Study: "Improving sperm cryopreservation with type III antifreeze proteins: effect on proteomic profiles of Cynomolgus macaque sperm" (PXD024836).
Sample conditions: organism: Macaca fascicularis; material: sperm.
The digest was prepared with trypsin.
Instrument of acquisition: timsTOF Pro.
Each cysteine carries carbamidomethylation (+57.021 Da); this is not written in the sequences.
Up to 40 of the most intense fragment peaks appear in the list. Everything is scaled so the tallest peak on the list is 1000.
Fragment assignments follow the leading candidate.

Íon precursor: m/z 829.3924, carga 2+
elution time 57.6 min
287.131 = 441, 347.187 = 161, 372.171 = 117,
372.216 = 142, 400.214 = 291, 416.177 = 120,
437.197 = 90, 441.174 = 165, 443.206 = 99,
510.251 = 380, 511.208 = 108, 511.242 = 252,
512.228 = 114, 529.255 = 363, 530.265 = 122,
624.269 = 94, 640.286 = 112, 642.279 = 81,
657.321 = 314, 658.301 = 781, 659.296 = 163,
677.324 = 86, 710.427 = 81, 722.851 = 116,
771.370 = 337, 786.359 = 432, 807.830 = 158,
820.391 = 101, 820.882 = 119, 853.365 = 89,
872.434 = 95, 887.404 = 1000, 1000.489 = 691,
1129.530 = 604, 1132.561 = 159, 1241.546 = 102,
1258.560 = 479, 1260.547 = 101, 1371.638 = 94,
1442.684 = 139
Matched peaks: 347.19 -> y3; 510.25 -> y4; 657.32 -> y5; 786.36 -> y6; 887.40 -> y7; 1000.49 -> y8; 1129.53 -> y9; 1258.56 -> y10; 1371.64 -> y11; 1442.68 -> y12; 287.13 -> b3; 400.21 -> b4; 529.26 -> b5; 658.30 -> b6; 771.37 -> b7; 872.43 -> b8; 1241.55 -> y10-NH3; 677.32 -> y11-H2O++; 511.24 -> b5-H2O; 512.23 -> b5-NH3; 640.29 -> b6-H2O; 820.39 -> precursor-H2O++; 820.88 -> precursor-NH3++; 372.17 -> internal LEE; 443.21 -> internal ALEE
Interpretation: SQALEELTEFYEAK, probability 99%
Modifications: none | Theoretical neutral mass: 1656.7883 Da | Error: -10.9 ppm | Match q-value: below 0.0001 | Observed mass: 1656.770 Da